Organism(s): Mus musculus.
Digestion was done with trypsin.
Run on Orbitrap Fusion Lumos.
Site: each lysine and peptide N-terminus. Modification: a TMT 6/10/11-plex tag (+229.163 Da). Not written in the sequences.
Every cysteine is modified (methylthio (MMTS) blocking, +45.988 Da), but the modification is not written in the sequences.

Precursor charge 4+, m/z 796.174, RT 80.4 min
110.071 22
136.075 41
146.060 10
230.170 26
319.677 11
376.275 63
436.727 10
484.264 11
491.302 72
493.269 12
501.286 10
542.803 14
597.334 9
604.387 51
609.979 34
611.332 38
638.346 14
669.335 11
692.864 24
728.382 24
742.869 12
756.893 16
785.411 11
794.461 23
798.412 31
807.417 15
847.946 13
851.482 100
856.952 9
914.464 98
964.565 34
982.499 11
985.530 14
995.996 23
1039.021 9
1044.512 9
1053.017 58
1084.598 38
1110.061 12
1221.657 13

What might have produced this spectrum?
1. AEAHFSLVHYAGTVDYNIIGW(+3.99)LDK - strong

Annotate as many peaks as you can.
* 376.275 = y1
* 491.302 = y2
* 604.387 = y3
* 794.461 = y4
* 851.482 = y5
* 964.565 = y6
* 501.286 = b3
* 638.346 = b4
* 319.677 = b4++
* 785.411 = b5
* 436.727 = b6++
* 985.530 = b7
* 493.269 = b7++
* 1084.598 = b8
* 542.803 = b8++
* 1221.657 = b9
* 611.332 = b9++
* 692.864 = b10++
* 728.382 = b11++
* 756.893 = b12++
* 807.417 = b13++
* 856.952 = b14++
* 914.464 = b15++
* 609.979 = b15+++
* 995.996 = b16++
* 1053.017 = b17++
* 484.264 = b7-H2O++
* 798.412 = b13-H2O++
* 847.946 = b14-H2O++
* 1044.512 = b17-NH3++
* 110.071 = Imm-H
* 136.075 = Imm-Y
* 230.170 = whole tag

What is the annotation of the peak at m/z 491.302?
You are looking at y2 at m/z 491.302, which corresponds to the last 2 residues (DK), charge 1+.

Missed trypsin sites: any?
Count: 0.